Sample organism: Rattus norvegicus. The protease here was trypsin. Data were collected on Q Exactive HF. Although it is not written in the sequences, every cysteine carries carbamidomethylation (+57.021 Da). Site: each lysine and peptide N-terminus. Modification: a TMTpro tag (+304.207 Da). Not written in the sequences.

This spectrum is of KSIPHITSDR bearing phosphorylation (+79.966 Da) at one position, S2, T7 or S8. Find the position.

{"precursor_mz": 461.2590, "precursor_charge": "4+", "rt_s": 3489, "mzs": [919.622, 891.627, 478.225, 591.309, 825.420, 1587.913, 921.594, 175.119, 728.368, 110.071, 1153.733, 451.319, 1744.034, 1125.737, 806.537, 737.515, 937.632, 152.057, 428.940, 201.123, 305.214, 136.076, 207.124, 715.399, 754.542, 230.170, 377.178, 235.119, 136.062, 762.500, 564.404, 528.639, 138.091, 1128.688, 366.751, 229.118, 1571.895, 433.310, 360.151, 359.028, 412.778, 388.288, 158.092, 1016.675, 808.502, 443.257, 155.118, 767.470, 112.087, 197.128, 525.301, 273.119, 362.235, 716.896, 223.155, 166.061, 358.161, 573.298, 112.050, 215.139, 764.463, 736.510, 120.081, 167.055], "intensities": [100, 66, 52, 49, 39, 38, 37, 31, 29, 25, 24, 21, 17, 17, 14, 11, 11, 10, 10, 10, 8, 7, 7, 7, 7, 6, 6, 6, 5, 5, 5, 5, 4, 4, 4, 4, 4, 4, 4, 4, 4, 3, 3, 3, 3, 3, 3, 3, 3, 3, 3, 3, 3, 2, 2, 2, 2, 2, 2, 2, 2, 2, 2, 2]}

KS(ph)IPHITSDR, modified at S2. On the basis of y4 at 478.225, y5 at 591.309 and y7 at 825.420, the site that fits is S2, not T7. y4 at 478.225, y5 at 591.309 and y7 at 825.420 can be explained by S2 but not by S8.

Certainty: confident
Peak assignments: 919.622 -> b3-H3PO4, 478.225 -> y4, 591.309 -> y5, 825.420 -> y7, 175.119 -> y1, 728.368 -> y6, 110.071 -> imm(H), 1153.733 -> b5-H3PO4, 806.537 -> b2-H3PO4, 737.515 -> b1, 305.214 -> tag ion, 207.124 -> PH-CO internal, 377.178 -> y3, 235.119 -> PH internal, 360.151 -> y3-NH3, 158.092 -> y1-NH3, 1016.675 -> b4-H3PO4, 112.087 -> imm(R-NH3), 197.128 -> IT-H2O internal, 273.119 -> y2-NH3, 573.298 -> y5-H2O, 215.139 -> IT internal